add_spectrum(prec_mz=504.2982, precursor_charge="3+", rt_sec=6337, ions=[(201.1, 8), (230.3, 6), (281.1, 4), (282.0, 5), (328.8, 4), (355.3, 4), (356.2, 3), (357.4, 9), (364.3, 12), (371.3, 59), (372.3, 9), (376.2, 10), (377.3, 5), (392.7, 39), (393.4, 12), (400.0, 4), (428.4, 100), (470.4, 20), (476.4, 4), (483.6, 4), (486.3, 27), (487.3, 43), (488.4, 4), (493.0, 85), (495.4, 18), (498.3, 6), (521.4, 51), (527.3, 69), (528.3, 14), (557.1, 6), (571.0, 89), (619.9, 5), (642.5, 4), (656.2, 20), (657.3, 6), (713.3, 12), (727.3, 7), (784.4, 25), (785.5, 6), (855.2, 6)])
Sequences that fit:
1. (tmt)-ILADAAAEGVPVR [confident]
PTMs: a TMT 6/10/11-plex tag on the N-terminus; Error: +0.7 ppm; Share of listed intensity explained: 76%; Cleavages seen: 6 of 12; Organism: Homo sapiens; Measured neutral mass: 1509.873 Da
Ion assignments:
  328.8 y6²⁺
  355.3 y7-H2O²⁺
  357.4 b5²⁺
  364.3 y7²⁺
  371.3 y3
  372.3 y3+i
  392.7 b6²⁺
  428.4 b7²⁺ or a2
  470.4 y4
  493.0 b8²⁺ or y10²⁺
  521.4 b9²⁺
  527.3 y5 or b3
  571.0 b10²⁺
  642.5 b4
  656.2 y6
  657.3 y6+i
  713.3 b5
  727.3 y7
  784.4 b6
  785.5 b6+i

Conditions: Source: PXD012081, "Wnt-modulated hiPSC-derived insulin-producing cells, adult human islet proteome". Organism(s): Homo sapiens. The sample: run type: fraction series; material: hiPSC-derived pancreatic endocrine cells and adult pancreatic islets (mixed in TMT pool); extract: basic pH reversed-phase peptide fraction. Proteins were subjected to digestion with trypsin. The fragmentation method was CID, and the measurements were made on Orbitrap Fusion. MS2 resolution: low (0.5 m/z tolerance).